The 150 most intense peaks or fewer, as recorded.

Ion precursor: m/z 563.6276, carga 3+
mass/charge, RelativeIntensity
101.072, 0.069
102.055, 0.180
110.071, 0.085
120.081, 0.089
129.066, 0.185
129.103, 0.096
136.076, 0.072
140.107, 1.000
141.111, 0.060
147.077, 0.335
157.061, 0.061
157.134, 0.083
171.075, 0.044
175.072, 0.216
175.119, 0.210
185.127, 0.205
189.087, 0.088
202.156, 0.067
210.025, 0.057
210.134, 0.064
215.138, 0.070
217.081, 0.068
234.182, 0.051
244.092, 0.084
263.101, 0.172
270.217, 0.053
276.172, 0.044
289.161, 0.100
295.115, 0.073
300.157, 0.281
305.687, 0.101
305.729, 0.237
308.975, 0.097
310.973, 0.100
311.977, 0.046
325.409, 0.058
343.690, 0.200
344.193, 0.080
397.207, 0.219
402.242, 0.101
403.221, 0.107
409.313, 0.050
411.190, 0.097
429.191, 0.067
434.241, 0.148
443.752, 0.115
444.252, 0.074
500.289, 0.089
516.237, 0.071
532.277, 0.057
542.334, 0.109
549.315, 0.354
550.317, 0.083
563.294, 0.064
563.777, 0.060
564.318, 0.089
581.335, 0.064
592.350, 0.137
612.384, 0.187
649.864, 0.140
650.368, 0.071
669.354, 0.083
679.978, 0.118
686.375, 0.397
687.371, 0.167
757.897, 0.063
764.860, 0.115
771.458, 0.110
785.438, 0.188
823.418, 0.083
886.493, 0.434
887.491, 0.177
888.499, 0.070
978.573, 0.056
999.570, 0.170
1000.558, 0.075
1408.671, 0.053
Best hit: SSSEDK[+56.0262]ITVHFINR
Match confidence: 0.90
Formula: C73H117N21O25
Theoretical neutral mass: 1687.8529 Da
Precursor mass error: +4.7 ppm
Bonds covered: 11 of 13
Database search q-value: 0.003
Protein: Adrenodoxin, mitochondrial (FDX1, P10109)
Protein's organism: Homo sapiens
Residues whose order the peaks leave open: S3-E4
Fragment ions:
102.055 E immonium
110.071 H immonium
120.081 F immonium
147.077 a2
157.061 b2-H2O
175.072 b2
175.119 y1
189.087 int SE-CO
215.138 int IT
217.081 int SE
244.092 b3-H2O
289.161 y2
300.157 int DK[+56.0262]
343.690 y5^2
344.193 y5^2 13C
402.242 y3
443.752 y7^2
444.252 y7^2 13C
500.289 y8^2
549.315 y4
550.317 y4 13C
592.350 y9^2
649.864 y10^2
650.368 y10^2 13C
669.354 y5-NH3
686.375 y5
757.897 y12^2
785.438 y6
886.493 y7
887.491 y7 13C
888.499 y7 13C2
999.570 y8

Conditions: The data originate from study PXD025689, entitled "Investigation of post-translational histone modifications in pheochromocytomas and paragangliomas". In terms of species, the sample is from Homo sapiens. FFPE sections laser-microdissected; histones enriched, spiked with heavy super-SILAC histone standard, SDS-PAGE, propionylation, in-gel trypsin digestion, phenyl isocyanate derivatisation; nano-RP C18 50-min gradient on Q Exactive HF, DDA top10 HCD. For digestion, trypsin was used. Spectra were acquired on Q Exactive HF.